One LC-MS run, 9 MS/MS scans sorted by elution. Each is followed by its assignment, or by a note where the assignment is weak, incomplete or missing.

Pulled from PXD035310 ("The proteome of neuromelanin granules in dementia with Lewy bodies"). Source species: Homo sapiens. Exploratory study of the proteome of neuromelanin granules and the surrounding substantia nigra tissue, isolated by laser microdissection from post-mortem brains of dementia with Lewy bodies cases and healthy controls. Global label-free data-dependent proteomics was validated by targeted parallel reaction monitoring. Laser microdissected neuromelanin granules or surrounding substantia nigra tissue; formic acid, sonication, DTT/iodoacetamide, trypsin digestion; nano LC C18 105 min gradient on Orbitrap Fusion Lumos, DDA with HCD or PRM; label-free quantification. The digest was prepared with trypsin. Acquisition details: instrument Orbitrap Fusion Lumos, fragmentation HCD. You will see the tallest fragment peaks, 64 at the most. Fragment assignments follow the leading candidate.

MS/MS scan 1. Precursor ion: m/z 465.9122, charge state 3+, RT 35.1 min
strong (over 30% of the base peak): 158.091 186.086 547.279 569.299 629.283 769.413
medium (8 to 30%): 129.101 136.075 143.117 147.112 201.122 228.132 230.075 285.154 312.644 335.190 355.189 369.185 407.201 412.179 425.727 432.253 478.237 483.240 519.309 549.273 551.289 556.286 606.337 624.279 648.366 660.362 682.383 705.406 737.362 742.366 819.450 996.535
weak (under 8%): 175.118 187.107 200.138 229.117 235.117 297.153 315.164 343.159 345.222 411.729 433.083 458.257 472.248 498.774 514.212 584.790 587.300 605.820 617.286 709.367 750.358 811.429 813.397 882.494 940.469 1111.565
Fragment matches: 147.11 y1, 335.19 y3, 472.25 y4, 569.30 y5, 682.38 y6, 769.41 y7, 882.49 y8, 996.54 y10, 498.77 y10++, 1111.57 y11, 556.29 y11++, 605.82 y12++, 186.09 b2, 285.15 b3, 129.10 y1-H2O, 551.29 y5-H2O, 547.28 y11-H2O++, 158.09 a2, 201.12 internal LS, 228.13 internal GGL, 230.08 internal DGG, 235.12 internal PH, 315.16 internal GGLS, 343.16 internal AVDG
Sequence: [+57.0215]-GAVDGGLSIPHSTK
Chance of being right: 0.70
Other possibilities: none found

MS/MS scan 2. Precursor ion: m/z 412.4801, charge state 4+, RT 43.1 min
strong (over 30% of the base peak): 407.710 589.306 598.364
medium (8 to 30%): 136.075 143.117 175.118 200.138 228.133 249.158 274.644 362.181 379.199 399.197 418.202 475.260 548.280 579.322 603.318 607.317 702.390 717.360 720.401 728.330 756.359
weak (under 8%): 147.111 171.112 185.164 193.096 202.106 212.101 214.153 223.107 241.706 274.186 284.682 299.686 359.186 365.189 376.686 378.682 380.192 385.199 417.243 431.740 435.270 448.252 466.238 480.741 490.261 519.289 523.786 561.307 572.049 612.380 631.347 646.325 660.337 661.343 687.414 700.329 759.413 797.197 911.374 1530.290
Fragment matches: 175.12 y1, 418.20 y3, 603.32 y4, 717.36 y5, 359.19 y5++, 407.71 y6++, 380.19 b3, 607.32 b5, 720.40 b6, 417.24 b7++, 700.33 y5-NH3, 399.20 y6-NH3++, 362.18 b3-H2O, 475.26 b4-H2O, 589.31 b5-H2O, 702.39 b6-H2O, 579.32 a5, 200.14 internal IN-CO, 212.10 internal PN, 228.13 internal IN, 365.19 internal HIN
Sequence: ELHINLIPNK[+57.0215]QDR
Chance of being right: 0.70
Other possibilities: none found

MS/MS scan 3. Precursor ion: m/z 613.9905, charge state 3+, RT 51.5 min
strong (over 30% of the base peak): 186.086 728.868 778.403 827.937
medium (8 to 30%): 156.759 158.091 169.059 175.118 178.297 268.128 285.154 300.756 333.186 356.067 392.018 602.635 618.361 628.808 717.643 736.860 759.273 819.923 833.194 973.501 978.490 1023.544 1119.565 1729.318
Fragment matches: 175.12 y1, 333.19 y3, 1119.57 y10, 628.81 y11++, 728.87 y13++, 778.40 y14++, 827.94 y15++, 186.09 b2, 285.15 b3, 169.06 b2-NH3, 268.13 b3-NH3, 158.09 a2
Sequence: GQVVTVHLQTSLEN[+0.9840]GTR
Chance of being right: 0.85
Other possibilities: none found
PTMs: deamidation on N14; Molecular formula: C77H130N24O28; Monoisotopic mass: 1838.9486 Da; Order taken from the database: G1-Q2, T5-V6, L8-N14, G15-T16

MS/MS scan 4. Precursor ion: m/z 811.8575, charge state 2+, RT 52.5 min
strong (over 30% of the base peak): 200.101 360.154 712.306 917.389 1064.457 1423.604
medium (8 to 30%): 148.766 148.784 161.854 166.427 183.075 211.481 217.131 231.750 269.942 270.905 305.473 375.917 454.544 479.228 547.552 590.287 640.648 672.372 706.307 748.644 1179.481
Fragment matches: 590.29 y5, 917.39 y8, 1064.46 y9, 1179.48 y10, 1423.60 y12, 712.31 y12++, 200.10 b2, 706.31 b6, 183.08 b2-NH3, 360.15 internal PFD
Sequence: AQPFDFPDDNQNSK
Chance of being right: 0.90
Other possibilities: none found
PTMs: none; Molecular formula: C70H99N19O26; Monoisotopic mass: 1621.7009 Da; Order taken from the database: A1-Q2, P3-F4, P7-D9, N10-K14

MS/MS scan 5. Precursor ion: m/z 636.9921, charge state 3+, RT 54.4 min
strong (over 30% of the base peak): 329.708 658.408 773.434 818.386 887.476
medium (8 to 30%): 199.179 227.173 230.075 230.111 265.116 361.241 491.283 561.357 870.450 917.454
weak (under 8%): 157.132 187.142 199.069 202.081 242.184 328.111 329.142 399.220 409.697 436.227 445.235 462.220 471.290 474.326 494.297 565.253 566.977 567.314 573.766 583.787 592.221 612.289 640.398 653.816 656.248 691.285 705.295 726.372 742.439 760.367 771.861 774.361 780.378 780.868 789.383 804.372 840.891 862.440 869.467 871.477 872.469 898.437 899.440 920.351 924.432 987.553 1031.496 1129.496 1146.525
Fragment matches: 361.24 y3, 474.33 y4, 561.36 y5, 658.41 y6, 329.71 y6++, 773.43 y7, 887.48 y8, 760.37 y13++, 898.44 y15++, 227.17 b2, 242.18 y2-H2O, 640.40 y6-H2O, 869.47 y8-H2O, 870.45 y8-NH3, 199.18 a2, 202.08 internal ND-CO, 230.08 internal ND, 329.14 internal VND, 399.22 internal PSLT
Sequence: ILYMTD[+57.0215]EVNDPSLTIK
Chance of being right: 0.25
Other possibilities: ILYM[+57.0215]TDEVNDPSLTIK, probability 0.25; ILYMTDE[+57.0215]VNDPSLTIK, probability 0.20
Positional isomers that this scan does not fully resolve.

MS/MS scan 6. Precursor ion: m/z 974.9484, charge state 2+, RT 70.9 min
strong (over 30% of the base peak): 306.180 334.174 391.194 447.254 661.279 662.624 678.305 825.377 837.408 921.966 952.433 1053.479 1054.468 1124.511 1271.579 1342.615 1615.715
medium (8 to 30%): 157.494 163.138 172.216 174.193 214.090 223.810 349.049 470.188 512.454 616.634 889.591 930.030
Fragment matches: 447.25 y5, 837.41 y8, 952.43 y9, 1053.48 y10, 1124.51 y11, 1271.58 y12, 1342.62 y13, 1615.72 y16, 334.17 b2, 391.19 b3, 678.31 b6, 825.38 b7, 306.18 a2
Sequence: [+57.0215]-LYGSEAFATDFQDSAAAK
Chance of being right: 0.65
Other possibilities: none found

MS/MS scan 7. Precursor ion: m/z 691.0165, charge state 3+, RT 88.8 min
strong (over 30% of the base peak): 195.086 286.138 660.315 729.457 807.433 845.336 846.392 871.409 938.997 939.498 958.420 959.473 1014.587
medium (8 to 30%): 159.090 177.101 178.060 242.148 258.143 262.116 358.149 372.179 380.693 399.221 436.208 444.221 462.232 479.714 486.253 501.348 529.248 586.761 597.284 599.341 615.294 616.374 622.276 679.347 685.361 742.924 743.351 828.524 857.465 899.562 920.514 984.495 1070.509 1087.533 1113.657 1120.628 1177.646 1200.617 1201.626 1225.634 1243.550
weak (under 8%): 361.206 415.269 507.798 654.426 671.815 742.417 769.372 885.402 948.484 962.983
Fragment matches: 361.21 y3, 660.32 y6, 846.39 y7, 959.47 y8, 1087.53 y9, 1200.62 y10, 286.14 b2, 399.22 b3, 486.25 b4, 615.29 b5, 743.35 b6, 871.41 b7, 984.50 b8, 1225.63 b10, 1070.51 y9-NH3, 597.28 b5-H2O, 258.14 a2, 159.09 Imm-W, 1201.63 y10 isotope
Sequence: [+57.0215]-VELSEQQLQLWPSDVDK
Chance of being right: 0.60
Other possibilities: VE[+57.0215]LSEQQLQLWPSDVDK, probability 0.10
Positional isomers that this scan does not fully resolve.

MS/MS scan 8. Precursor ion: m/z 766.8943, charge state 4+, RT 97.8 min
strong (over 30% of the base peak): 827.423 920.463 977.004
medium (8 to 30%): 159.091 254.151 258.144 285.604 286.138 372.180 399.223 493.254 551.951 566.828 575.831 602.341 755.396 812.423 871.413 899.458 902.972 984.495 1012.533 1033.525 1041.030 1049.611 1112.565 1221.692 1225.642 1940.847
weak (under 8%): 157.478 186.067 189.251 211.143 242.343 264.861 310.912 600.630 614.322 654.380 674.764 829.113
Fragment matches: 614.32 y5, 812.42 y7, 899.46 y8, 1012.53 y9, 827.42 y15++, 551.95 y15+++, 920.46 y16++, 977.00 y17++, 1041.03 y18++, 286.14 b2, 399.22 b3, 871.41 b7, 984.50 b8, 1112.57 b9, 1225.64 b10, 258.14 a2, 211.14 internal LP, 159.09 Imm-W
Sequence: [+57.0215]-VELSEQQLQLWPSDVDKLSPTDNLPR
Chance of being right: 0.35
Other possibilities: none found

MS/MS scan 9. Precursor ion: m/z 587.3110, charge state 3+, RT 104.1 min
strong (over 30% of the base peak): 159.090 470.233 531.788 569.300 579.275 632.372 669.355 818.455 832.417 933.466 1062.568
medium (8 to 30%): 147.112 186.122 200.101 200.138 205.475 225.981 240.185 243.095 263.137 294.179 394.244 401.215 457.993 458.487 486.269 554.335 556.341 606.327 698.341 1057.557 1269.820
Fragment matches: 147.11 y1, 632.37 y6, 818.46 y7, 1062.57 y9, 531.79 y9++, 200.10 b2, 470.23 b5, 569.30 b6, 698.34 b7, 200.14 y2-H2O, 401.22 y7-NH3++, 486.27 internal PGLFA, 159.09 Imm-W
Sequence: [+57.0215]-AAGVNVEPFWPGLFAK
Chance of being right: 0.35
Other possibilities: none found